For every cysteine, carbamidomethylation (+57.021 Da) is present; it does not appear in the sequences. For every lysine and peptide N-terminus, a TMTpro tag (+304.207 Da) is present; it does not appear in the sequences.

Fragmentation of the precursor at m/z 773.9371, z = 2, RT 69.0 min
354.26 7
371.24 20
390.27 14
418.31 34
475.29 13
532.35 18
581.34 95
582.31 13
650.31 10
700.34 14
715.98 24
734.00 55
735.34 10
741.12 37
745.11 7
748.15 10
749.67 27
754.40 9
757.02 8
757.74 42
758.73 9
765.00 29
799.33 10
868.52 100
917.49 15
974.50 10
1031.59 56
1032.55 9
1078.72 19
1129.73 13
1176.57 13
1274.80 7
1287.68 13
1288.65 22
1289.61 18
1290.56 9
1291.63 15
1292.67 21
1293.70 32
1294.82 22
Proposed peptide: LGGPAVS(+79.97)PLPVR, 99%
Formula: C61[13C]7H117N16[15N]2O20P
Calculated mass: 1545.8605 Da
Bond coverage: 6 of 11
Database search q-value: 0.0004
Neutral mass: 1545.860 Da
Order not fixed by the main ion series: P4-A5, V6-S7, P8-L9, P10-R12
Fragment annotation: 371.24 is y3 | 581.34 is y5 | 1129.73 is y11 | 418.31 is b1 | 475.29 is b2 | 532.35 is b3 | 700.34 is b5 | 1176.57 is b9 | 354.26 is y3-NH3 | 650.31 is y6-H3PO4 | 917.49 is y9-H3PO4 | 974.50 is y10-H3PO4 | 1031.59 is y11-H3PO4 | 868.52 is b7-H3PO4 | 1078.72 is b9-H3PO4 | 1274.80 is b11-H3PO4 | 390.27 is a1 | 765.00 is parent-H2O++ | 582.31 is y5 iso1 | 1032.55 is y11-H3PO4 iso1

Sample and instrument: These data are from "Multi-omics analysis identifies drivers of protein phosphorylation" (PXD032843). Sample source (organism): Mus musculus. The sample was digested using trypsin. Ion dissociation was performed by CID. MS2 resolution: low (0.5 m/z tolerance).